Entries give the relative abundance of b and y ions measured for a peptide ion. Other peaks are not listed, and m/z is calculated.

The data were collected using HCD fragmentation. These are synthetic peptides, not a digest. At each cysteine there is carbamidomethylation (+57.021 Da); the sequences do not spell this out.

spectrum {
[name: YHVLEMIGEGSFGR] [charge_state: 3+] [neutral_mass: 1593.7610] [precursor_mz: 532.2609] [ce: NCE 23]
# Mass, Intensity, Annotation
232.140, 7.00, y2
233.624, 1.00, y4^2
262.135, 1.00, y5^2
301.130, 3.00, b2
326.656, 2.00, y6^2
355.167, 14.00, y7^2
379.209, 11.00, y3
387.186, 5.00, b6^2
400.198, 4.00, b3
411.709, 10.00, y8^2
443.728, 11.00, b7^2
466.241, 14.00, y4
472.239, 7.00, b8^2
477.229, 2.00, y9^2
513.282, 3.00, b4
523.262, 77.98, y5
536.760, 4.00, b9^2
565.271, 2.00, b10^2
642.325, 21.00, b5
652.305, 20.00, y6
709.326, 100.00, y7
773.365, 96.00, b6
822.410, 6.00, y8
886.449, 25.00, b7
943.471, 13.00, b8
1072.513, 1.00, b9
}

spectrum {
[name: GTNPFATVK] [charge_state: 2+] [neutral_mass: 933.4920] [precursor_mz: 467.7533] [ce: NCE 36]
# Mass, Intensity, Annotation
147.113, 46.00, y1
159.076, 27.00, b2
246.181, 23.00, y2
273.119, 3.00, b3
331.697, 50.00, y6^2
347.229, 39.99, y3
418.266, 66.99, y4
565.334, 45.00, y5
662.387, 100.00, y6
776.430, 13.00, y7
}

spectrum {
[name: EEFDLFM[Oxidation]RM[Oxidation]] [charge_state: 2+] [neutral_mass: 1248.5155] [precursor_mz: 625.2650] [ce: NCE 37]
# Mass, Intensity, Annotation
166.053, 12.30, y1
259.092, 72.31, b2
308.633, 6.15, y4^2
322.154, 33.84, y2
365.175, 4.61, y5^2
469.190, 53.86, y3
521.188, 4.61, b4
616.258, 100.00, y4
729.342, 38.45, y5
844.369, 36.91, y6
991.438, 12.30, y7
}

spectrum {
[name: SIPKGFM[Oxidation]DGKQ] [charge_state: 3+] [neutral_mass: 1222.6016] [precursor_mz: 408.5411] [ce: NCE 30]
# Mass, Intensity, Annotation
147.076, 38.99, y1
201.123, 50.00, b2
275.171, 8.00, y2
332.193, 22.00, y3
447.220, 10.00, y4
463.724, 20.00, y8^2
512.250, 100.00, y9^2
594.255, 6.00, y5
741.324, 4.00, y6
798.345, 46.00, y7
926.440, 10.00, y8
}

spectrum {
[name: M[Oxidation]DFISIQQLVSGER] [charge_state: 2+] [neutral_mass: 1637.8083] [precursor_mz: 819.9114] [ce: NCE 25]
# Mass, Intensity, Annotation
175.119, 6.00, y1
263.070, 41.99, b2
304.162, 2.00, y2
361.183, 15.00, y3
410.138, 100.00, b3
448.215, 54.00, y4
523.222, 36.01, b4
547.283, 24.00, y5
610.254, 10.00, b5
615.346, 1.00, y11^2
660.367, 15.00, y6
688.880, 3.00, y12^2
723.338, 5.00, b6
788.426, 22.00, y7
851.397, 4.00, b7
916.485, 41.99, y8
979.455, 3.00, b8
1029.569, 17.00, y9
1092.539, 4.00, b9
1116.601, 77.98, y10
1191.608, 4.00, b10
1229.685, 21.00, y11
1278.640, 1.00, b11
1376.753, 6.00, y12
1491.780, 1.00, y13
}

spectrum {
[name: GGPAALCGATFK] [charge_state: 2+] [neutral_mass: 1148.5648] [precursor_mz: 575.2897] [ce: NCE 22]
# Mass, Intensity, Annotation
147.113, 4.00, y1
212.103, 14.00, b3
283.140, 20.00, b4
294.181, 5.00, y2
354.177, 43.99, b5
395.229, 8.00, y3
466.266, 2.00, y4
467.261, 21.00, b6
518.268, 100.00, y10^2
523.287, 13.00, y5
546.779, 4.00, y11^2
627.292, 8.00, b7
683.318, 40.99, y6
684.313, 8.00, b8
755.350, 5.00, b9
796.402, 62.99, y7
856.398, 3.00, b10
867.439, 46.00, y8
938.476, 10.00, y9
1003.467, 2.00, b11
}

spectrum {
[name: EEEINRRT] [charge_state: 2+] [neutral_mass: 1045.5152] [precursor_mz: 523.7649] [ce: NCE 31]
# Mass, Intensity, Annotation
259.092, 43.99, b2
330.201, 17.00, y5^2
388.135, 50.00, b3
394.722, 23.00, y6^2
459.244, 34.01, y7^2
546.311, 100.00, y4
659.395, 89.99, y5
788.437, 52.98, y6
917.480, 11.00, y7
}

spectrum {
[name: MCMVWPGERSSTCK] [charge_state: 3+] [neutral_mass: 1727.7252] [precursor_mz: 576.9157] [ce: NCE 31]
# Mass, Intensity, Annotation
147.113, 14.00, y1
292.078, 77.98, b2
307.143, 6.00, y2
408.191, 1.00, y3
423.119, 21.00, b3
462.714, 2.00, y8^2
511.240, 100.00, y9^2
522.187, 5.00, b4
582.255, 3.00, y5
604.280, 98.00, y10^2
653.814, 43.99, y11^2
708.267, 1.00, b5
719.334, 74.02, y12^2
738.356, 3.00, y6
799.350, 34.01, y13^2
867.399, 2.00, y7
924.420, 6.00, y8
1021.473, 70.02, y9
1207.552, 12.00, y10
1306.621, 2.00, y11
}